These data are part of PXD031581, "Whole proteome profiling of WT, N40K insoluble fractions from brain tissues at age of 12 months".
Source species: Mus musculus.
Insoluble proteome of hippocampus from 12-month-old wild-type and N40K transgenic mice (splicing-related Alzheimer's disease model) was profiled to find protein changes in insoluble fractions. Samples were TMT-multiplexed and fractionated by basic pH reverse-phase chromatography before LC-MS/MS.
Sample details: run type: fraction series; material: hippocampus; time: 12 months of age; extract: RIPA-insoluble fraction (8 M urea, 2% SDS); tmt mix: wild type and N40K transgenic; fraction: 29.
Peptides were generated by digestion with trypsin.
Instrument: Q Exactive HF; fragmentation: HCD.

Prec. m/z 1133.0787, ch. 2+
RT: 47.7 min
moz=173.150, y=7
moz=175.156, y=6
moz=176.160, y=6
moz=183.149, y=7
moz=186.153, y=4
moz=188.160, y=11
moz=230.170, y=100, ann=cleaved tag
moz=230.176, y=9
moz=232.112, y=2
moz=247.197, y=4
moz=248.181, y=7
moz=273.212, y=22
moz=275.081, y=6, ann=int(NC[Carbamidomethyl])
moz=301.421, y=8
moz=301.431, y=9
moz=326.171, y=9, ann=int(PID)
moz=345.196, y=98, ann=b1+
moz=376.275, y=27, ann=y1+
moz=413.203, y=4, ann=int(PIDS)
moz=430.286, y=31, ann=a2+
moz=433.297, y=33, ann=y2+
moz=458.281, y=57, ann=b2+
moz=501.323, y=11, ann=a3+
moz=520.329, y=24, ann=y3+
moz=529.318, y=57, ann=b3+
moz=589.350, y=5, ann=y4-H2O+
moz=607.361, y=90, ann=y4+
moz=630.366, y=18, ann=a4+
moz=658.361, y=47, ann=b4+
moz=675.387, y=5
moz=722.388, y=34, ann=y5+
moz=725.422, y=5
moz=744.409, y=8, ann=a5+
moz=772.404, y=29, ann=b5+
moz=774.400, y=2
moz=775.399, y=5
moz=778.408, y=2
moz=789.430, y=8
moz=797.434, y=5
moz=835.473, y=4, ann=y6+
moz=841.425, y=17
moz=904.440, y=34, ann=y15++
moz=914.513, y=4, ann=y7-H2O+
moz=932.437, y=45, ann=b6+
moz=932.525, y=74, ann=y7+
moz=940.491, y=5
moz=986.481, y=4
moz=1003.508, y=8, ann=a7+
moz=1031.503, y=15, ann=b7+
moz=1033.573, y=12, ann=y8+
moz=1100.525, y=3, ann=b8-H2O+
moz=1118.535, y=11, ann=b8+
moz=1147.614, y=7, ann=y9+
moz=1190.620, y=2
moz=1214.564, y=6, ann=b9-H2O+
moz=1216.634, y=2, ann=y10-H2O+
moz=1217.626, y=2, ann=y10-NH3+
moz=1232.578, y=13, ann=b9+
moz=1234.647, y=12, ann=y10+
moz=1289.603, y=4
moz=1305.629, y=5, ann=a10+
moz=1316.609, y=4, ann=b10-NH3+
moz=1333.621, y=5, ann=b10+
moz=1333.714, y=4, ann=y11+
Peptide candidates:
1. [TMT6plex]-DLAENC[Carbamidomethyl]VSNTPIDSSGK[TMT6plex], 99%
PTMs: a TMT 6/10/11-plex tag on the N-terminus, carbamidomethylation on C6 and a TMT 6/10/11-plex tag on K17; Elemental formula: C88[13C]8H159N23[15N]2O35S; Monoisotopic mass: 2264.1360 Da; Bond coverage: 16 of 16; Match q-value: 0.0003; Measured neutral mass: 2264.143 Da; Order taken from the database: none